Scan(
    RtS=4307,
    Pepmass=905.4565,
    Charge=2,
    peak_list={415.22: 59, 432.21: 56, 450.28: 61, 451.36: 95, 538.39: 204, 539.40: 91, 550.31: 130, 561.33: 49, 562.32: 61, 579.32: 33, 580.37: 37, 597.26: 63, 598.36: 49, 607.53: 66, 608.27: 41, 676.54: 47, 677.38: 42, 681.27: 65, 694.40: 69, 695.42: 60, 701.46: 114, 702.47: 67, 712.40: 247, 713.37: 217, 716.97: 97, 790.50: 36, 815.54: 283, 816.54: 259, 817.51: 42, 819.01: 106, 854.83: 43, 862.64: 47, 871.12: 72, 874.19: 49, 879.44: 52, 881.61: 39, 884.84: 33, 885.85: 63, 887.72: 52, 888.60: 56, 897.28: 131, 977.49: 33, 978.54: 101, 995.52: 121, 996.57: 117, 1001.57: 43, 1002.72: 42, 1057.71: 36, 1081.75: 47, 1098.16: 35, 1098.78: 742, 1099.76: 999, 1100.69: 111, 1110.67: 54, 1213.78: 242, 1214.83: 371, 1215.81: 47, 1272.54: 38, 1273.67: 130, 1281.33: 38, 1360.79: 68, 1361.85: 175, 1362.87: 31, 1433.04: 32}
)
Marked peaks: y1 +K[+304.2071] 451.36; y2 +S 538.39; y3 +Y 701.46; y4 +N 815.54; y6 +SV 1001.57; y7 +P 1098.78; y8 +D 1213.78; y8^2+ 607.53; y9 +F 1360.79; b5 450.28; b6 +F 597.26; b7 +D 712.40; b10 +PSV 995.52; b12 +NY 1272.54; y7-17 1081.75; b5-18 432.21; b6-18 579.32; b7-18 694.40; b10-18 977.49; b10-17 978.54; parent-17^2+ 897.28; y2 13C 539.40; y3 13C 702.47
Matches:
1. SSGFAFDPSVNYSK[+304.2071] [99%]
Elemental formula: C76[13C]7H121N17[15N]2O26
Error: +4.4 ppm
Share of listed intensity explained: 42%
Backbone bonds with an ion: 8 of 13
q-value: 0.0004
Source protein: E3 ubiquitin-protein ligase TRIM22 (TRIM22, Q8IYM9)
Protein positions: 383-396
Organism: Homo sapiens

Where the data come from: The sample analysed here came from Homo sapiens. Conditions of this sample: strain: Ramos; material: cells. Peptides were produced with trypsin as the protease. How were the ions fragmented? By CID. Fragments were measured at unit resolution, so match them within 0.5 m/z.